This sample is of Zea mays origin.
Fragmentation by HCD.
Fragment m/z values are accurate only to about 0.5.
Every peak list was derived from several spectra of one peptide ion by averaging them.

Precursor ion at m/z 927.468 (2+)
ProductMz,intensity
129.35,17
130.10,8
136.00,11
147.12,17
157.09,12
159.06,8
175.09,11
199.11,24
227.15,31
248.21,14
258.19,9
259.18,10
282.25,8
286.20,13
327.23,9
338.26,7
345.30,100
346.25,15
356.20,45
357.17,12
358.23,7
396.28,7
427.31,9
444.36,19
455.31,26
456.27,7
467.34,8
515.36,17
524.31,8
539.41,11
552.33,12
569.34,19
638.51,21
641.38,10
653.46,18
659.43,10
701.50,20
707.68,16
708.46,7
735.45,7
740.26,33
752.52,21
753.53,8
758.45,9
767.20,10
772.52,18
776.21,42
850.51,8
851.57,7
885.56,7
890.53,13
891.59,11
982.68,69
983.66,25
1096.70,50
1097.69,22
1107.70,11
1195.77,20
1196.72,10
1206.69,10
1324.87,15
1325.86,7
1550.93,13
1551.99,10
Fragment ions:
147.12,a2 or y1
157.09,b2-H2O
159.06,imm W
175.09,b2
248.21,y2
286.20,b3-H2O
327.23,y3-H2O
345.30,y3
427.31,y4-NH3
444.36,y4
515.36,y5
641.38,b6-H2O
659.43,b6
701.50,y6
740.26,b7-H2O
758.45,b7
772.52,y7
776.21,y14^2
885.56,y8
982.68,y9
983.66,y9 isotope
1096.70,y10
1097.69,y10 isotope
1195.77,y11
1196.72,y11 isotope
1324.87,y12
1325.86,y12 isotope
1550.93,y14
1551.99,y14 isotope
Leading candidate: SSEPEEVNPIAWAVPTK
Est. probability: 99%
Order taken from the database: P4-E5, T16-K17